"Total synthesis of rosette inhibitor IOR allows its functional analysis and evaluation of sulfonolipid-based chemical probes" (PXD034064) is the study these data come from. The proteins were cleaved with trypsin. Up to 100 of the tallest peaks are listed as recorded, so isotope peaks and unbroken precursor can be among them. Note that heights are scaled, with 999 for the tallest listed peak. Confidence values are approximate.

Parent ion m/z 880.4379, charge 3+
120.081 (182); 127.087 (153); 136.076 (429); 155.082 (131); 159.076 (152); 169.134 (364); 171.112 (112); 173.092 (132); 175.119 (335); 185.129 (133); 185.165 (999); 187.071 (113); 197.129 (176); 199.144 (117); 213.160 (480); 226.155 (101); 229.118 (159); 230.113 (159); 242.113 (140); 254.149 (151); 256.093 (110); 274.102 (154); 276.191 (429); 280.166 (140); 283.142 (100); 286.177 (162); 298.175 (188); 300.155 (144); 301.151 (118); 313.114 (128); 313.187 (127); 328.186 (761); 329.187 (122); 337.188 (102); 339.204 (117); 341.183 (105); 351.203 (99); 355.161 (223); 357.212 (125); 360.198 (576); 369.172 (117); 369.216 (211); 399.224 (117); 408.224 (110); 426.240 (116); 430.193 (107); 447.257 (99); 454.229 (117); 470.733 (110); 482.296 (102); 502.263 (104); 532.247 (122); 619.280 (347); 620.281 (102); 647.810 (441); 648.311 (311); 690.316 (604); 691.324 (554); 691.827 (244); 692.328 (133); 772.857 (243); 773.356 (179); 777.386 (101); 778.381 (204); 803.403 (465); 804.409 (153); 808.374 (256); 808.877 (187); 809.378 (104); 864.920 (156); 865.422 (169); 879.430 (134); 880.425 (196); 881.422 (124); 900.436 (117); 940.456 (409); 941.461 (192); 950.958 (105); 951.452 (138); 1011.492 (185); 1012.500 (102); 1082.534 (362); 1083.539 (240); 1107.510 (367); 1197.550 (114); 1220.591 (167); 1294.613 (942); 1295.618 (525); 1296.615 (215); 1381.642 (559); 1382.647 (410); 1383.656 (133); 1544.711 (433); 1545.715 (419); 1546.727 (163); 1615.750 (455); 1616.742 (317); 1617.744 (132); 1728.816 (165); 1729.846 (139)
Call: VLDASGPVTALAYSPDAAHLASGDANR
How sure: firm
Alternatives: none close
Chemical formula: C113H179N33O40 | Error: -2.6 ppm | Intensity explained: 81% | Backbone bonds with an ion: 20 of 26 | Protein match: Uncharacterized protein (PTSG_10906, F2URC4) | Protein positions: 541-567 | Measured neutral mass: 2638.292 Da | Residues whose order the peaks leave open: V1-L2, S5-V8, G23-D24, A25-N26
Marked peaks: 127.087: internal GP-CO, 136.076: imm Y, 155.082: internal GP, 159.076: internal AS, 169.134: internal PV-CO, 173.092: internal TA, 175.119: y1, 185.129: internal AL, 185.165: a2, 187.071: internal DA, 197.129: internal PV, 213.160: b2, 229.118: internal LD, 242.113: internal SGP, 254.149: internal GPV, 256.093: internal DAS-H2O, 274.102: internal DAS, 280.166: internal PVT-H2O, 286.177: internal TAL, 298.175: internal PVT, 300.155: internal LDA, 328.186: b3, 329.187: b3 iso1, 341.183: internal SGPV, 355.161: internal PDAA, 357.212: internal TALA, 360.198: y3, 369.216: internal PVTA, 399.224: b4, 470.733: y9^2+, 482.296: internal PVTAL, 532.247: y5, 619.280: y6, 620.281: y6 iso1, 647.810: y13^2+, 648.311: y13^2+ iso1, 690.316: y7, 691.324: y7 iso1, 692.328: y7 iso2, 772.857: y15^2+, 773.356: y15^2+ iso1, 803.403: y8, 804.409: y8 iso1, 808.374: y16^2+, 808.877: y16^2+ iso1, 809.378: y16^2+ iso2, 864.920: y17^2+, 865.422: y17^2+ iso1, 900.436: y18^2+, 940.456: y9, 941.461: y9 iso1, 950.958: y19^2+, 951.452: y19^2+ iso1, 1011.492: y10, 1012.500: y10 iso1, 1082.534: y11, 1083.539: y11 iso1, 1197.550: y12, 1294.613: y13, 1295.618: y13 iso1, 1296.615: y13 iso2, 1381.642: y14, 1382.647: y14 iso1, 1383.656: y14 iso2, 1544.711: y15, 1545.715: y15 iso1, 1546.727: y15 iso2, 1615.750: y16, 1616.742: y16 iso1, 1617.744: y16 iso2, 1728.816: y17